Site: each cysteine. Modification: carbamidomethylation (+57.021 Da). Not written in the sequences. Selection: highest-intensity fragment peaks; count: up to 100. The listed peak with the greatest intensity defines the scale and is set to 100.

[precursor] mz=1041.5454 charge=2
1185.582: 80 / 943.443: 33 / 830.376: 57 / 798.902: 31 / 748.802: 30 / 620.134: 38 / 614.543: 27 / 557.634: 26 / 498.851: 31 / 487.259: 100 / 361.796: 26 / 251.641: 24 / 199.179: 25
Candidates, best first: {"IITTGPQSVELINNDPNTR": "90%"}
Modifications: none | Chemical formula: C88H148N26O32 | Theoretical neutral mass: 2081.0753 Da | Precursor mass error: +0.5 ppm | Cleavages seen: 5 of 18 | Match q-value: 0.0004 | From protein: Hypothetical lipoprotein (Fjoh_1435, A5FK08) | Protein positions: 184-202 | Species: Flavobacterium johnsoniae | Observed mass: 2081.076 Da
Interpreted peaks:
y4: 487.259
y7 +NND: 830.376
y8 +I: 943.443
y10 +EL: 1185.582
y14++: 798.902
a2: 199.179

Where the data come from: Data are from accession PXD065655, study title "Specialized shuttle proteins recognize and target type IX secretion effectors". Taxon: Flavobacterium johnsoniae. Proteolysis: trypsin. Acquisition instrument: Q Exactive Plus. Charge deconvolution was applied to those fragments whose charge was readable.